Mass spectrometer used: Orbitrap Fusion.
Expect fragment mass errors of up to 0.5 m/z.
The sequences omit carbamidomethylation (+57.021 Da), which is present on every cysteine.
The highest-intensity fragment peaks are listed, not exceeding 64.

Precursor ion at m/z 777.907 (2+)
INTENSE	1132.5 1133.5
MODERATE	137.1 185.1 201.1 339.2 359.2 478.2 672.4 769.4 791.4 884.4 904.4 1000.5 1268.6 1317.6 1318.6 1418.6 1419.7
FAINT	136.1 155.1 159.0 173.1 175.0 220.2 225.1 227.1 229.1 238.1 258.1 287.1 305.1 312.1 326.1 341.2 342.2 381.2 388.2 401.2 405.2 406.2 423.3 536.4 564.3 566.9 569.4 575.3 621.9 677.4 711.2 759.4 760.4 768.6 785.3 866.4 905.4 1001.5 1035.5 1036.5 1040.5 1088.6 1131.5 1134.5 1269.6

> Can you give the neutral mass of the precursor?
Using (m/z − 1.00728) × 2, the mass is 1553.799 Da.

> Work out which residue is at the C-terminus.
Arginine, i.e. R.

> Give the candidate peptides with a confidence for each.
1. K[Label:13C(6)15N(2)]TGQPMINLYTDR[Label:13C(6)15N(4)]	almost certain

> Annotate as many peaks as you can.
Y immonium 136.1
y1+ 185.1
b2-H2O+ 220.2
b2+ 238.1
b6++ 326.1
y3+ 401.2
b4-H2O+ 405.2
b4-NH3+ 406.2
b4+ 423.3
y4+ 564.3
y9++ 566.9
y5+ 677.4
y6+ 791.4
y7+ 904.4
y7+ isotope 905.4
y8+ 1035.5
y9+ 1132.5
y9+ isotope 1133.5
y11+ 1317.6
y11+ isotope 1318.6
y12+ 1418.6
y12+ isotope 1419.7

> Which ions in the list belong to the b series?
b2, b4 and b6.

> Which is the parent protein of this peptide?
RNA-binding protein FUS (FUS, P35637), residues 316 to 328.